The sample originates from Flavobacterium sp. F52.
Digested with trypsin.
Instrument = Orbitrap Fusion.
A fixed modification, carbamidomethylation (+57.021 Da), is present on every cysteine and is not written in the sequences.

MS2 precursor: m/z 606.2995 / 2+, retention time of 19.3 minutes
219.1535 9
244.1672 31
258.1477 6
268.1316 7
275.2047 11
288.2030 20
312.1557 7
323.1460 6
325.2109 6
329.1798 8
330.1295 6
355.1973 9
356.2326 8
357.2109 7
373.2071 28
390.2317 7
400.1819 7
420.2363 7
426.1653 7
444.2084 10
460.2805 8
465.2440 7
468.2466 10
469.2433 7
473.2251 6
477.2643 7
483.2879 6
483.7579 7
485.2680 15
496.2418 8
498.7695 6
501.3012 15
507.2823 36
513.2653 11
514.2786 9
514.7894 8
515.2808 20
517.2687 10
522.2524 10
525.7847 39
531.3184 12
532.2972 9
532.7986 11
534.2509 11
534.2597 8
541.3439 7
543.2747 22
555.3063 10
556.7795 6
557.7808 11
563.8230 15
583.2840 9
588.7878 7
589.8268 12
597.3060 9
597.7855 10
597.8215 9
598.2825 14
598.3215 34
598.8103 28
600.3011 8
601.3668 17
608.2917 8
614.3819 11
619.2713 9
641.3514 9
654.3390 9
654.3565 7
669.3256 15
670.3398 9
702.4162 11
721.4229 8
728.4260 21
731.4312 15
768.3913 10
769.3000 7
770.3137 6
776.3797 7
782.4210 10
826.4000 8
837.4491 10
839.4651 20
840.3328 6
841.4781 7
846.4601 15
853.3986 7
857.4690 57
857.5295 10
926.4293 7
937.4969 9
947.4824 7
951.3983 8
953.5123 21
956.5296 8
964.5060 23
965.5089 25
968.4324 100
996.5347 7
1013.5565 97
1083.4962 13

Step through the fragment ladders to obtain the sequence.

Precursor neutral mass is 1210.584 Da (m/z 606.2995, charge state 2+).

y ladder, starting at 19.018 for water plus a proton, read from the C-terminus:
y2 244.1672: +225.1494 = possibly K + P (order not shown)
y4 522.2524: +278.0852 = possibly D + Y, or M + M(+15.99) (order not shown)
y5 669.3256: +147.0732 = F
y6 768.3913: +99.0657 = V
y? 1083.4962: +315.1049 = possibly E + W (order not shown)
From the last y ion up to MH+: 128.10 = K

Stepping through the b ions from the N-terminus, beginning from a proton (1.007):
b? 329.1798: +328.1725 = an unread stretch
b? 444.2084: +115.0286 = D
b? 543.2747: +99.0663 = V
b? 853.3986: +310.1239 = possibly F + Y (order not shown)
b? 968.4324: +115.0338 = D
From the end of the b ladder to the whole peptide (MH+, less water): 225.15 = possibly K + P (order not shown)

Between the cleavages of b 329.1798 and y 1083.4962, by the precursor mass: 200.08 = possibly A + E (order not shown)
Between the cleavages of b 853.3986 and y 522.2524, by the precursor mass: 163.05 = Y

These singly charged ions give only part of the sequence: K[gap 200.08]DVFYD[gap 225.1494].

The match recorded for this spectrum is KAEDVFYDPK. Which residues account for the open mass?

200.08 Da is AE, whose residues add up to 200.080.
225.1494 Da is PK, whose residues add up to 225.148.
The whole peptide comes to 1210.587 Da, against 1210.584 measured.

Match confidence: very high
Fragment matches:
y2: 244.17
y4: 522.25
y5: 669.33
y6: 768.39
y9: 1083.50
b3: 329.18
b4: 444.21
b5: 543.27
b7: 853.40
b8: 968.43
b3-NH3: 312.16
b8-NH3: 951.40
a5: 515.28
precursor-NH3²⁺: 597.79
precursor-NH3²⁺ M+1: 598.28